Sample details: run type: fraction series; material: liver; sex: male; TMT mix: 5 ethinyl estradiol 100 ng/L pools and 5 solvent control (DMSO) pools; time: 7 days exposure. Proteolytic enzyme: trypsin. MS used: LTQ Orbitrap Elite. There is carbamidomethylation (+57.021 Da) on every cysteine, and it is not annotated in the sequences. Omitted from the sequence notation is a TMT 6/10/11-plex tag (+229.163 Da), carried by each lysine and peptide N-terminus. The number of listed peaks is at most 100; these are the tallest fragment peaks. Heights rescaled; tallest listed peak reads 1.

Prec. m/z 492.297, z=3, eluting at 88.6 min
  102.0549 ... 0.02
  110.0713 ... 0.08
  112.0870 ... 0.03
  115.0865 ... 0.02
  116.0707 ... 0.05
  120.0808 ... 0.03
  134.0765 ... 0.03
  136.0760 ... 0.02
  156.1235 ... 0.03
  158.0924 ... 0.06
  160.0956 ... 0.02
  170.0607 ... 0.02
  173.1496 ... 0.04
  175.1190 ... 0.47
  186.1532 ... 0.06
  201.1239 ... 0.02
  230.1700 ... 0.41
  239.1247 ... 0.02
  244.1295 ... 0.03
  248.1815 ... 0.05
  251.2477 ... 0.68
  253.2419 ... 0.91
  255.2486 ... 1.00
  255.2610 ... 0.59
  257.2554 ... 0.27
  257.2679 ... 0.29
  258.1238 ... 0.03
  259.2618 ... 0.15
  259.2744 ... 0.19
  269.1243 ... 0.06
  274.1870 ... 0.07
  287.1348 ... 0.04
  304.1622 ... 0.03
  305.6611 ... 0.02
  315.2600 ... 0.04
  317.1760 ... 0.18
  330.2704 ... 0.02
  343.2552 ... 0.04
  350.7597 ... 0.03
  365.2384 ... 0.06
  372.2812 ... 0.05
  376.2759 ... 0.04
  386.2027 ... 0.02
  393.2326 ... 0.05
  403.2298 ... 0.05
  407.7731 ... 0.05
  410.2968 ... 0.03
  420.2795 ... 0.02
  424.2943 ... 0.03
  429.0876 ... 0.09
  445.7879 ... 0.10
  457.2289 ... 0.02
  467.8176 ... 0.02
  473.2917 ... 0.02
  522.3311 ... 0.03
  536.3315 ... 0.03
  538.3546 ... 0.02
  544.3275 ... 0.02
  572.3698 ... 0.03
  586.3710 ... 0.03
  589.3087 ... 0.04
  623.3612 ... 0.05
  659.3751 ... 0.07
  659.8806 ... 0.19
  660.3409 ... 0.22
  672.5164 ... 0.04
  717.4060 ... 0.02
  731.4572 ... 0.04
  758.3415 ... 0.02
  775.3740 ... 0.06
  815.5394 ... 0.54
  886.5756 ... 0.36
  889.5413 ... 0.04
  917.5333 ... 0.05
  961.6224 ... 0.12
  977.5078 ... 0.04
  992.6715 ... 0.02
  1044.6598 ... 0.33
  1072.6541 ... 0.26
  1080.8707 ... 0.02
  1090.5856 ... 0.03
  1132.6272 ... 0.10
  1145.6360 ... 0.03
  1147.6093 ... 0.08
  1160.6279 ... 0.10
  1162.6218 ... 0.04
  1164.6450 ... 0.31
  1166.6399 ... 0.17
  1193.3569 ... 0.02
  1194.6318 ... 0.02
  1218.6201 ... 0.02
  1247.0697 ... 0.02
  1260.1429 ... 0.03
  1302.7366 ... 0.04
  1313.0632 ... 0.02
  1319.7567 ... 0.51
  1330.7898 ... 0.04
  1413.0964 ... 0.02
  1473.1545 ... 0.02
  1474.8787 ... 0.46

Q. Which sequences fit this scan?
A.
  LKDAWVER, 0.99

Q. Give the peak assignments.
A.
mz,ion
102.0549,E immonium
112.0870,R-NH3 immonium
158.0924,y1-NH3
175.1190,y1
230.1700,intact tag
287.1348,y2-NH3
304.1622,y2
315.2600,a1
343.2552,b1
350.7597,b2²⁺
386.2027,y3-NH3
403.2298,y3
544.3275,KDA internal
586.3710,b6²⁺
589.3087,y4
660.3409,y5
672.5164,a2
758.3415,y6-NH3
775.3740,y6
815.5394,b3
886.5756,b4
1044.6598,a5
1072.6541,b5
1132.6272,y7
1474.8787,p

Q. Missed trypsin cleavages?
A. It contains 1, located after K2.